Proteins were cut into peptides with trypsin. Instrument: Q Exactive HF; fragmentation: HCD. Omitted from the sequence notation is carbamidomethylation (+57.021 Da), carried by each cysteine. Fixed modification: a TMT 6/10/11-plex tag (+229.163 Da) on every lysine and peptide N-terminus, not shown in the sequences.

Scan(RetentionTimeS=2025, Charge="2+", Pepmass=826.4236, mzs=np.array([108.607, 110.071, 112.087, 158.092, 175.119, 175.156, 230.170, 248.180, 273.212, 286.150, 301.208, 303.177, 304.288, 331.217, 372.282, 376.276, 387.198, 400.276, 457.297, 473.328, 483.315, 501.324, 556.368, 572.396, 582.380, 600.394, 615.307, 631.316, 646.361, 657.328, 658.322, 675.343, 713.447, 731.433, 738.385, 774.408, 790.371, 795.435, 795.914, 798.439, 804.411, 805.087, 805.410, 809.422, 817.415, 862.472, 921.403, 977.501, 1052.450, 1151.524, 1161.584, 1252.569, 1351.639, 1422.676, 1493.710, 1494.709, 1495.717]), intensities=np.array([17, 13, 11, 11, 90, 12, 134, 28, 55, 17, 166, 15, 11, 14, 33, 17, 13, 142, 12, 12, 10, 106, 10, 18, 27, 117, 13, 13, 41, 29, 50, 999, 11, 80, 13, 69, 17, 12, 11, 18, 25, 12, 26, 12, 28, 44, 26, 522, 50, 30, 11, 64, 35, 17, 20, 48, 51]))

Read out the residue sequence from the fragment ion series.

Precursor neutral mass is 1650.833 Da (m/z 826.4236, charge state 2+).

The y-ion series, read from the C-terminus, with a start of 19.018 (water plus a proton):
y1 175.119: +156.101 = R
y2 303.177: +128.058 = Q
y(n) 675.343: +372.166 = perhaps W + W
y(n) 790.371: +115.028 = D
y(n) 921.403: +131.032 = M
y(n) 1052.450: +131.047 = M
y(n) 1151.524: +99.074 = V
y(n) 1252.569: +101.045 = T
y(n) 1351.639: +99.070 = V
The last y ion falls 300.20 short of MH+, which corresponds to A with the terminal +229.16

b fragments, read from the N-terminus, starting with one proton (1.007):
b1 301.208: +300.201 = A with the terminal +229.16
b2 400.276: +99.068 = V
b3 501.324: +101.048 = T
b4 600.394: +99.070 = V
b5 731.433: +131.039 = M
b6 862.472: +131.039 = M
b7 977.501: +115.029 = D
b9 1161.584: +184.083 = maybe P + S; order not shown

Given the precursor mass, the b ion at 1161.584 and the y ion at 303.177 break bonds that are 188.09 apart: maybe S + T; order not shown

So far the sequence reads AVTVMMD(184.083 Da)(188.09 Da)QR, with masses in place of the unread parts.

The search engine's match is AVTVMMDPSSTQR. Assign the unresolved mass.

Gap 184.083 -> PS (184.085)
Gap 188.09 -> ST (188.080)
Its calculated mass is 1650.827 Da, and the precursor gives 1650.833.

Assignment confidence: 0.99
Fragment annotation: [(112.09, "imm. R-NH3"), (158.09, "y1-NH3"), (175.12, "y1"), (230.17, "tag ion"), (273.21, "a1"), (286.15, "y2-NH3"), (301.21, "b1"), (303.18, "y2"), (372.28, "a2"), (387.20, "y3-NH3"), (400.28, "b2"), (473.33, "a3"), (483.32, "b3-H2O"), (501.32, "b3"), (572.40, "a4"), (582.38, "b4-H2O"), (600.39, "b4"), (657.33, "y6-H2O"), (658.32, "y6-NH3"), (675.34, "y6"), (731.43, "b5"), (790.37, "y7"), (817.42, "parent-H2O^2+"), (862.47, "b6"), (921.40, "y8"), (977.50, "b7"), (1052.45, "y9"), (1151.52, "y10"), (1161.58, "b9"), (1252.57, "y11"), (1351.64, "y12")]